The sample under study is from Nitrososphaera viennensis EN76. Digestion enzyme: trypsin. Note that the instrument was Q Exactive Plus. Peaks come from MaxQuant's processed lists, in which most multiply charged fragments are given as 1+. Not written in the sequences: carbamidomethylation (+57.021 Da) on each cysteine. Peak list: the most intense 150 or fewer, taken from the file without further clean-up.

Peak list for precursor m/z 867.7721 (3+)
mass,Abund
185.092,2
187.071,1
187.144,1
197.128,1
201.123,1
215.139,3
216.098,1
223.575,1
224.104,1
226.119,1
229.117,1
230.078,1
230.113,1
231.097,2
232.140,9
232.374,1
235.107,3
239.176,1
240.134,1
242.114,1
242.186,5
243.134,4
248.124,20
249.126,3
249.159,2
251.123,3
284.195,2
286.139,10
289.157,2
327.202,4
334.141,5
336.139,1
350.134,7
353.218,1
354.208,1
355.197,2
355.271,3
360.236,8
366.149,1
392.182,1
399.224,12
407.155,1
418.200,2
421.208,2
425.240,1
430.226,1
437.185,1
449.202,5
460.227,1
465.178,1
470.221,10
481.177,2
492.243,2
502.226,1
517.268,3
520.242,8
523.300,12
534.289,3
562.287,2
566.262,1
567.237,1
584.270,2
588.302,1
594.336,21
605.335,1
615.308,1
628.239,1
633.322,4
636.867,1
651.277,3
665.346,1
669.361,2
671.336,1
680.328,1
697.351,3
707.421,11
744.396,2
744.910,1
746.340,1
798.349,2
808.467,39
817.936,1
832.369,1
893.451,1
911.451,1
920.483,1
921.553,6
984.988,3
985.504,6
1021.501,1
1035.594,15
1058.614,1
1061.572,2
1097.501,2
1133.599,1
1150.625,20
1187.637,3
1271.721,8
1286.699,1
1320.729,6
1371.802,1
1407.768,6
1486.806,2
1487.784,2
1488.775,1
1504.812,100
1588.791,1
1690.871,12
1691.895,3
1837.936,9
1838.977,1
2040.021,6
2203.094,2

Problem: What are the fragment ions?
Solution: 185.09 internal PS, 187.07 internal GE, 187.14 internal IT-CO, 197.13 internal IT-H2O, 201.12 internal LD-CO, 215.14 internal IT, 224.10 internal PSG-H2O, 229.12 internal LD, 230.08 internal DN, 232.14 y2, 235.11 internal YA, 242.11 internal PSG, 284.20 b3, 286.14 internal GLD, 289.16 y5-NH3++, 334.14 internal FGE, 336.14 internal MFG, 350.13 internal DYA, 355.20 internal PSGI, 360.24 y3, 366.15 internal YAM, 392.18 internal LDY, 399.22 b4, 449.20 internal GLDY, 465.18 internal MFGE, 470.22 internal PSGID, 481.18 internal DYAM, 523.30 y4, 534.29 a5, 562.29 b5, 584.27 internal PSGIDN, 594.34 y5, 615.31 b6-H2O, 633.32 b6, 707.42 y6, 744.40 y14-NH3++, 808.47 y7, 921.55 y8, 984.99 y18++, 1035.59 y9, 1097.50 b10, 1133.60 y10-NH3, 1150.63 y10, 1320.73 y12, 1407.77 y13, 1486.81 y14-H2O, 1487.78 y14-NH3, 1488.78 y14-NH3 13C, 1504.81 y14, 1690.87 y16, 1837.94 y17, 2040.02 y19, 2203.09 y20

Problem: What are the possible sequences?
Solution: IGLDYAMFGEPSGIDNITIAYKGR
P(correct): 99%
Other possibilities: nothing close

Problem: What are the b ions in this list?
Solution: b3, b4, b5, b6 and b10.

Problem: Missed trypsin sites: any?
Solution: 1 found, after K22.

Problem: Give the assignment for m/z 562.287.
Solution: Ion b5 is the peak at m/z 562.287: the first 5 residues (IGLDY), charge 1+.

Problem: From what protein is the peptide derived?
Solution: Putative [LysW]-lysine/[LysW]-ornithine hydrolase (lysK, A0A060HLK9), residues 137 to 160.